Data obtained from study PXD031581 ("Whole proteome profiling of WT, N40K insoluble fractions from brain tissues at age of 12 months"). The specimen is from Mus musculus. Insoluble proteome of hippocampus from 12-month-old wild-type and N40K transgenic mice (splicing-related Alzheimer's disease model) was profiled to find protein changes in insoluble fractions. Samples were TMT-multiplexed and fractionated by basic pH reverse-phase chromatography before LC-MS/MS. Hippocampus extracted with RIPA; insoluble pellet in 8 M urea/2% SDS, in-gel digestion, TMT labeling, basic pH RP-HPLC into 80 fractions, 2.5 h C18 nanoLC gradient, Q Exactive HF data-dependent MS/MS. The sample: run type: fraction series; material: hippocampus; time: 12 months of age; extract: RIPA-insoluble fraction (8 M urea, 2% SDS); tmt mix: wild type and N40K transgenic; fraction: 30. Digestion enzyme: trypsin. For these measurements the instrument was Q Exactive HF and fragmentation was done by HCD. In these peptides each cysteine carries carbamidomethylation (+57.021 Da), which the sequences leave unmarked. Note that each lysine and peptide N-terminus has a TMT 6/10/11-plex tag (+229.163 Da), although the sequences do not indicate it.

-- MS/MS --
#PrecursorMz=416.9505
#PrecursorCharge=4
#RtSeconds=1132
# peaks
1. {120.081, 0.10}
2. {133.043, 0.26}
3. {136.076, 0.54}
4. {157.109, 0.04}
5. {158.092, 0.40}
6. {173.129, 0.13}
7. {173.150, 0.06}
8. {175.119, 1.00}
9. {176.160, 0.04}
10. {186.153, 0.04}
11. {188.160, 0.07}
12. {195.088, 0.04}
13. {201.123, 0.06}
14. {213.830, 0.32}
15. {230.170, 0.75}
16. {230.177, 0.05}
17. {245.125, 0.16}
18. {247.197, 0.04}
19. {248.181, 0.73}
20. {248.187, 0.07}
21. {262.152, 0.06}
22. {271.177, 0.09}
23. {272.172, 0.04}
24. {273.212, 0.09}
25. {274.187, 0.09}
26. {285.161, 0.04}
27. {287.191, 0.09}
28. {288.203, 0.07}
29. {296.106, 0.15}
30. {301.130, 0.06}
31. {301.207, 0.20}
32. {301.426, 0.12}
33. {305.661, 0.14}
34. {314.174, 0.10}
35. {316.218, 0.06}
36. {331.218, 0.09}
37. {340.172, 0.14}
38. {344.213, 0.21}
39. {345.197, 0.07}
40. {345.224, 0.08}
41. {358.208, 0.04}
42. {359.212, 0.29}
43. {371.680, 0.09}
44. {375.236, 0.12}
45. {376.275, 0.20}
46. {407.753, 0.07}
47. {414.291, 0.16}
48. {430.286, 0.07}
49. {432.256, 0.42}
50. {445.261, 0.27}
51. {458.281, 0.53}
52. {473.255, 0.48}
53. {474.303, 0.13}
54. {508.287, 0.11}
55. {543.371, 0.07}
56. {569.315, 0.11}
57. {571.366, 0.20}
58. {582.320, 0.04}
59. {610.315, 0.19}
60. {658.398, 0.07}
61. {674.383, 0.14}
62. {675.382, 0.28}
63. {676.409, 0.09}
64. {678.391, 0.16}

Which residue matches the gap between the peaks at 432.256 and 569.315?
Observed 137.059, residue mass 137.059, matched to histidine (H).

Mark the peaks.
y1 = 175.12, y2 = 288.20, y3 = 375.24, y4 = 432.26, y5 = 569.32, y5^2+ = 285.16, b1 = 287.19, b2 = 344.21, b3 = 473.26, b4 = 610.32, b4^2+ = 305.66, y1-18 = 157.11, y1-17 = 158.09, y2-17 = 271.18, y3-17 = 358.21, a2 = 316.22, a3 = 445.26, a4 = 582.32, C(cam) immonium = 133.04, Y immonium = 136.08, whole tag = 230.17

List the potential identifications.
GGEHCYYHGSIR [confident]